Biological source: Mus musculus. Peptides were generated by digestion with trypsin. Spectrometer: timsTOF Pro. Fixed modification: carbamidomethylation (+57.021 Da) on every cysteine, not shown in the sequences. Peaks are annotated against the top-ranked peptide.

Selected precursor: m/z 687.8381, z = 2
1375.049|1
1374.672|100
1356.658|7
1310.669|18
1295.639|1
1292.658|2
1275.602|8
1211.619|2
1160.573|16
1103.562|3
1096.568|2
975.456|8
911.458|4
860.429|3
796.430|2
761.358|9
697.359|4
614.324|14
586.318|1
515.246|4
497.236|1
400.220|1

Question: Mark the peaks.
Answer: 860.429 y7 | 975.456 y8 +D | 1103.562 y9 +K | 1160.573 y10 +G | 1275.602 y11 +D | 400.220 b4 | 515.246 b5 +D | 614.324 b6 +V | 761.358 b7 +M[+15.9949] | 697.359 y6-CH4SO | 796.430 y7-CH4SO | 911.458 y8-CH4SO | 497.236 b5-H2O | 586.318 a6 | 1374.672 prec

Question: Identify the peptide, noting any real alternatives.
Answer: VDGKDVM[+15.9949]PEVNR (prob. 0.99)

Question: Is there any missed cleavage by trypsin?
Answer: Yes: after K4 (1 in all).

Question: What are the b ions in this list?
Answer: b4, b5, b6 and b7.